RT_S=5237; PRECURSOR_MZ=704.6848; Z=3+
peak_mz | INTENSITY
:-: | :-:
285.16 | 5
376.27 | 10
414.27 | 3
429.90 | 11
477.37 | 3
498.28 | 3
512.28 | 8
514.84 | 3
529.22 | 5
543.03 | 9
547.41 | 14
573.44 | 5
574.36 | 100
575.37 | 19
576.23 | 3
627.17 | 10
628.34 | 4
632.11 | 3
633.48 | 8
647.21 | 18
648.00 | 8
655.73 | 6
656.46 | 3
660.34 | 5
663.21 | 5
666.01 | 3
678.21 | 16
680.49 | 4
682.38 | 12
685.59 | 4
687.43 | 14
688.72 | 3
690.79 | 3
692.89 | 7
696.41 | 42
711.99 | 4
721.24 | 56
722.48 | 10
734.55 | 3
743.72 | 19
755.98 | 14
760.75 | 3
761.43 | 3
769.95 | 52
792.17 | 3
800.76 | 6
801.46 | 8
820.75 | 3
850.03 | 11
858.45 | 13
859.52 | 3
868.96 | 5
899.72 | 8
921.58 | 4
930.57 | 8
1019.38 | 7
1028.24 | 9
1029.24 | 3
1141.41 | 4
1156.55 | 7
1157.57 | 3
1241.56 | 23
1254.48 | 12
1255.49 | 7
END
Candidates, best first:
* (tmt)-S(ph)DDGTQDLLHFPTK(tmt) (confidence 90%)
* (tmt)-SDDGT(ph)QDLLHFPTK(tmt) (confidence 10%)
The site of the modification is ambiguous.
Modified residues: a TMT 6/10/11-plex tag on the N-terminus, phosphorylation on S1 and a TMT 6/10/11-plex tag on K14; Molecular formula: C84[13C]8H145N20[15N]2O32P; Calculated monoisotopic mass: 2111.0342 Da; Mass error: -0.8 ppm; Cleavages seen: 9 of 13; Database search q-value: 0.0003; Protein match: PR domain zinc finger protein 10 (PRDM10, Q9NQV6)
Peak annotations (best match): {"y1": 376.27, "y2": 477.37, "y3": 574.36, "y5": 858.45, "y5 2+": 429.90, "y7 2+": 543.03, "y11 2+": 743.72, "b2": 512.28, "b3": 627.17, "b7": 1028.24, "b7 2+": 514.84, "b8": 1141.41, "b9": 1254.48, "b10 2+": 696.41, "b11 2+": 769.95, "b13 2+": 868.96, "b2-H3PO4": 414.27, "b3-H3PO4": 529.22, "b9-H3PO4": 1156.55, "b10-H3PO4 2+": 647.21, "b10-H2O 2+": 687.43, "b11-H2O 2+": 760.75, "y4 or b11-H3PO4 2+": 721.24, "y3 isotope": 575.37, "b3 isotope": 628.34, "y5 isotope": 859.52, "b7 isotope": 1029.24, "b9-H3PO4 isotope": 1157.57, "b9 isotope": 1255.49}

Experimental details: Material from Homo sapiens was analysed. The study examines how short (3 h) amino acid withdrawal remodels the phosphoproteome of cytosolic and nuclear fractions of HEK293T cells. Fractionated samples from fed and starved cells were combined by TMT labelling, enriched for phosphopeptides and split into high-pH fractions. Experimental condition: strain: HEK293T; material: cells; extract: phosphopeptide enrichment (Fe-NTA); fraction: 5. Digestion: trypsin. The mass spectrometer used was Orbitrap Fusion Lumos, with CID as the fragmentation method. Fragment m/z values are accurate only to about 0.5.